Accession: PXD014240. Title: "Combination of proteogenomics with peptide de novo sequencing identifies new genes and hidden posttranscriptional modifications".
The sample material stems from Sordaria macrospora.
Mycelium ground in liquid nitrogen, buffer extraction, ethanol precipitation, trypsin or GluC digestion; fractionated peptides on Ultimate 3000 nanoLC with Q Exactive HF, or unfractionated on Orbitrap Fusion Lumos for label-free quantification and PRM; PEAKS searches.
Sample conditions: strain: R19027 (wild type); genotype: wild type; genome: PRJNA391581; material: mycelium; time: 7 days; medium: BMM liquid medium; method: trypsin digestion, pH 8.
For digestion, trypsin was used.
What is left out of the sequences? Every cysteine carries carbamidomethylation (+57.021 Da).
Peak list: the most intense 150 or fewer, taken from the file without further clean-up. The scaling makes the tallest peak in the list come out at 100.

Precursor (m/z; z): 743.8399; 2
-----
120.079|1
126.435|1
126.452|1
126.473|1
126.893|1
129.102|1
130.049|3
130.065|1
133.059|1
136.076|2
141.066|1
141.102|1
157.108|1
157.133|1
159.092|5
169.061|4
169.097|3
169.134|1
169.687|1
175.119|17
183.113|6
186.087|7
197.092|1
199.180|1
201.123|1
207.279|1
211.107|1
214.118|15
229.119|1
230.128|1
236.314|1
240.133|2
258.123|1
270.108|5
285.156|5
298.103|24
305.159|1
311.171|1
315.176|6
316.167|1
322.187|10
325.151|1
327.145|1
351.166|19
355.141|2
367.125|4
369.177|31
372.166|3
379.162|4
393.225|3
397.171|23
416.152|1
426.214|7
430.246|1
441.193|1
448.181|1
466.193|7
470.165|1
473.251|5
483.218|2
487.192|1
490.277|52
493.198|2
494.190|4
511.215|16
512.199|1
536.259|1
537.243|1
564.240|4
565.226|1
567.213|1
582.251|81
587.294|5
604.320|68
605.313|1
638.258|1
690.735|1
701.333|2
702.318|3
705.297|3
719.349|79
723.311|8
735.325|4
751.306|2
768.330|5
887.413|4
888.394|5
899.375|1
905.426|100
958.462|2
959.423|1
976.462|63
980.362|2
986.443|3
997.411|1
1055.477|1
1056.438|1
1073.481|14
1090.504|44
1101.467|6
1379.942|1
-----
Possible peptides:
- (-17.03)-QGEVNAWDNPAFR 0.99
Calculated monoisotopic mass: 1485.6637 Da; Intensity explained: 87%; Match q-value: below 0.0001; Protein: Isochorismatase-like domain-containing protein (SMACR_06694, A0A8S8ZKN8); Taxon: Sordaria macrospora; Precursor neutral mass: 1485.665 Da; Stretches of unproven order: Q1-G2
Ion assignments:
ion	m/z
immonium F	120.079
a2	141.066
int PA-28	141.102
y1-18	157.108
immonium W	159.092
b2	169.061
int PA	169.097
y1	175.119
int NA	186.087
int EV-28	201.123
int EV-18	211.107
int VN	214.118
int EV	229.119
int AW-28	230.128
int AW	258.123
a3	270.108
int VNA	285.156
b3	298.103
y2-17	305.159
int PAF	316.167
y2	322.187
a4	369.177
int NAW	372.166
b4-18	379.162
y3	393.225
b4	397.171
y4-17	473.251
a5	483.218
int NAWD	487.192
y4	490.277
b5-18	493.198
b5-17	494.190
b5	511.215
y9-17^2	537.243
b6-18	564.240
b6-17	565.226
b6	582.251
y5-17	587.294
y5	604.320
y6-18	701.333
y6-17	702.318
y6	719.349
precursor-17^2	735.325
b7-17	751.306
b7	768.330
y7-18	887.413
y7-17	888.394
y7	905.426
y8	976.462
y9-17	1073.481
y9	1090.504